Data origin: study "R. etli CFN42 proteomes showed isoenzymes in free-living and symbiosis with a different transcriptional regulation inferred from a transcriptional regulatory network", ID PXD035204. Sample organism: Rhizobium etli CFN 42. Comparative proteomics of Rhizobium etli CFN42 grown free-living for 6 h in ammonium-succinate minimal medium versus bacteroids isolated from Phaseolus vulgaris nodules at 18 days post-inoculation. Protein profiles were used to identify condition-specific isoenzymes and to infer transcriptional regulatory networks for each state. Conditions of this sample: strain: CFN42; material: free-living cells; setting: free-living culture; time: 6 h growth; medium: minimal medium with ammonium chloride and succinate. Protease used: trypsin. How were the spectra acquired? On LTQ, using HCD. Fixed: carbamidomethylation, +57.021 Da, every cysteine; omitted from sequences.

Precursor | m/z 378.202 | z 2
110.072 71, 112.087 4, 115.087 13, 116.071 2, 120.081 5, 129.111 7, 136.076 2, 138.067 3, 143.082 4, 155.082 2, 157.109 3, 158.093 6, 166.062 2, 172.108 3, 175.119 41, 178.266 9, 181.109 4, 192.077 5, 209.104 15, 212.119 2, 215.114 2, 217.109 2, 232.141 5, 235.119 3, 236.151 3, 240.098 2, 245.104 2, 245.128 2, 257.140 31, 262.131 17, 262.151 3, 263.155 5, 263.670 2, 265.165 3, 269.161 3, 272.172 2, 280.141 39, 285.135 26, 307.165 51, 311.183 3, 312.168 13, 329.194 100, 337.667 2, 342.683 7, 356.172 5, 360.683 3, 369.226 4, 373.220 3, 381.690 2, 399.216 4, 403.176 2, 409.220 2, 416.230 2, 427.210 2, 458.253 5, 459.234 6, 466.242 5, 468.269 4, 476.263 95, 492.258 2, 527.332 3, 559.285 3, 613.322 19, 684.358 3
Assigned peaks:
y1 +R	175.119
y2 +G	232.141
y3 +P	329.194
y4 +F	476.263
y5 +H	613.322
y5^2	307.165
y6 +A	684.358
y6^2	342.683
b2 +AA	143.082
b3 +H	280.141
b4 +F	427.210
y1-H2O	157.109
y1-NH3	158.093
y2-NH3	215.114
y3-H2O	311.183
y3-NH3	312.168
y4-H2O	458.253
y4-NH3	459.234
b3-H2O	262.131
a2	115.087
a4	399.216
internal-PG	155.082
internal-AH-CO	181.109
internal-AH	209.104
internal-FP	245.128
internal-HF-CO	257.140
internal-HF	285.135
internal-AHF	356.172
imm(H)	110.072
imm(R-NH3)	112.087
imm(F)	120.081
Peptide: AAHFPGR
Confidence: 99%
Also possible: none close
Modified residues: none
Matched intensity: 86%
Bond coverage: 6 of 6
Source protein: Hypothetical conserved protein (RHE_CH01833, Q2K960)
Residues: 9-15
Organism: Rhizobium etli
Precursor neutral mass: 754.389 Da
Order not fixed by the main ion series: none